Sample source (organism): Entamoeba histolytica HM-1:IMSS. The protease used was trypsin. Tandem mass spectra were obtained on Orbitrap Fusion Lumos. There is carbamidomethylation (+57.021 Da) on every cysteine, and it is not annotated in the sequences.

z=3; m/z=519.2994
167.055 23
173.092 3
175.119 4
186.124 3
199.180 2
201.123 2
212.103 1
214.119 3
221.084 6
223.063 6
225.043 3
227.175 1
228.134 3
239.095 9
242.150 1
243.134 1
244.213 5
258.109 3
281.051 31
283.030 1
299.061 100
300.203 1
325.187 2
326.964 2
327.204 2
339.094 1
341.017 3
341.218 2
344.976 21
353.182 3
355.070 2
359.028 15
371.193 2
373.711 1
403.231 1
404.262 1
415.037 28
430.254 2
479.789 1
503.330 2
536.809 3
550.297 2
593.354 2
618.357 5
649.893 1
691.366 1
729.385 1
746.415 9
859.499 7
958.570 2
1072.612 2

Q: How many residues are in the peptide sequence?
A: 13 residues.

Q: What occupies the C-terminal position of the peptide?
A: R, arginine.

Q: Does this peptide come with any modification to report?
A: None.

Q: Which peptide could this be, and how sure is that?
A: EQLLNVIQDVTKR [0.99]

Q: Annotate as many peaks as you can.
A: y(6) at 746.42; y(7) at 859.50; y(5) at 618.36; y(1) at 175.12; b(3)-H2O at 353.18; y(9)++ at 536.81; b(2) at 258.11; y(10)++ at 593.35; y(4) at 503.33; y(9) at 1072.61; b(3) at 371.19; y(7)++ at 430.25; y(8) at 958.57; y(3) at 404.26; y(11)++ at 649.89; y(8)++ at 479.79; y(6)++ at 373.71; y(6)-NH3 at 729.39

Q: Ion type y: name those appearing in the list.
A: y1, y3, y4, y5, y6, y7, y8, y9, y10 and y11.

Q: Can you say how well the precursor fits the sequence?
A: The calculated value is m/z 519.2983, and the resulting error is +2.2 ppm.